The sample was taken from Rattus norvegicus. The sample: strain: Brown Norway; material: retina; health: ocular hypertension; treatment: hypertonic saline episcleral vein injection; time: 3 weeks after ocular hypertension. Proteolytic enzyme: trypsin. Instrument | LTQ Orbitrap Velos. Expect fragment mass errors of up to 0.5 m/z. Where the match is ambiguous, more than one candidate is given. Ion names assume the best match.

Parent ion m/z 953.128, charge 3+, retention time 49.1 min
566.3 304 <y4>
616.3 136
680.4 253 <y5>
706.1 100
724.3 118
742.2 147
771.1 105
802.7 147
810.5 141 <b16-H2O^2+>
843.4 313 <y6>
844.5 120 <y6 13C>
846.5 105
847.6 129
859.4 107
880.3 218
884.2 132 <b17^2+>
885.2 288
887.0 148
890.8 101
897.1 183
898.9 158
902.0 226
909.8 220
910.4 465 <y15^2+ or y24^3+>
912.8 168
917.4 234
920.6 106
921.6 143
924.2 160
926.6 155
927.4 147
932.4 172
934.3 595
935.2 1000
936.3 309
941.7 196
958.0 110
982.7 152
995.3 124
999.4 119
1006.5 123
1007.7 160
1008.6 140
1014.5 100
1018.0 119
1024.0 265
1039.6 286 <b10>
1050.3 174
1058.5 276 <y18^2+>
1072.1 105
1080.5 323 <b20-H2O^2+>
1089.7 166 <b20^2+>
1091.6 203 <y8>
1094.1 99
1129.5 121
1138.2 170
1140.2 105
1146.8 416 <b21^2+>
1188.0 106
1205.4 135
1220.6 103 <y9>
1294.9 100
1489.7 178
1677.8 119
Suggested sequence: EKNAIGEPTVPSTLAEEFTYNPFM(ox)R
Confidence: probable
Other candidates: n/a
Mods: oxidation on M24
Elemental formula: C127H193N31O42S
Theoretical neutral mass: 2856.3640 Da
Matched intensity: 28%
Observed mass: 2856.362 Da